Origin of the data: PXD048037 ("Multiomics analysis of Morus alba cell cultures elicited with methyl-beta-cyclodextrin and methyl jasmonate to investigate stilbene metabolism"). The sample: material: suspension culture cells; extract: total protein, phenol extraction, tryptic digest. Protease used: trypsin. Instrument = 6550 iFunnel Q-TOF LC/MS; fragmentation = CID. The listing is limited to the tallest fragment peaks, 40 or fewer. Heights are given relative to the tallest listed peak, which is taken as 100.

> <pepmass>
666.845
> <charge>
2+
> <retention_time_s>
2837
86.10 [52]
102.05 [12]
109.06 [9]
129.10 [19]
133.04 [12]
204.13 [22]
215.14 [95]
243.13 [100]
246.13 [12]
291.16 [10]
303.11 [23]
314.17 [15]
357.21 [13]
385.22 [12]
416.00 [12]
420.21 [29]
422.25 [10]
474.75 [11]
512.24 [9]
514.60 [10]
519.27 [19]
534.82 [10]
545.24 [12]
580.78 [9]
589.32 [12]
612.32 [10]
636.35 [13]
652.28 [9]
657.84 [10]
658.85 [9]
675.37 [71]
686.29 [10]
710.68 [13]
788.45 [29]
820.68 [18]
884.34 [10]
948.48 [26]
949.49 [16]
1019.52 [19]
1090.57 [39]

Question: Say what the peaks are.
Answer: 243.13 is b2 | 215.14 is a2 | 675.37 is y7 | 86.10 is L/I immonium | 1090.57 is y11 | 788.45 is y8 | 420.21 is y4 | 948.48 is y9 | 303.11 is internal AAC[Carbamidomethyl] | 204.13 is y2 | 519.27 is y5 | 1019.52 is y10 | 129.10 is y1-H2O | 314.17 is b3 | 545.24 is b5 | 474.75 is y9^2 | 291.16 is y3 | 657.84 is prec-H2O^2

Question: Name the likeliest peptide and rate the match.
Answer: LEAAC[Carbamidomethyl]IGVVESGK (firm, 99%)

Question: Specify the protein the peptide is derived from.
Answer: Isocitrate dehydrogenase [NADP] (L484_007809, W9REQ0, Morus notabilis), residues 360 to 372.

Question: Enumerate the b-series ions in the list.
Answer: b2, b3 and b5.

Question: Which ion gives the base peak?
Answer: The peak at m/z 243.13 is the ion b2, which here means the first 2 residues (LE), charge 1+.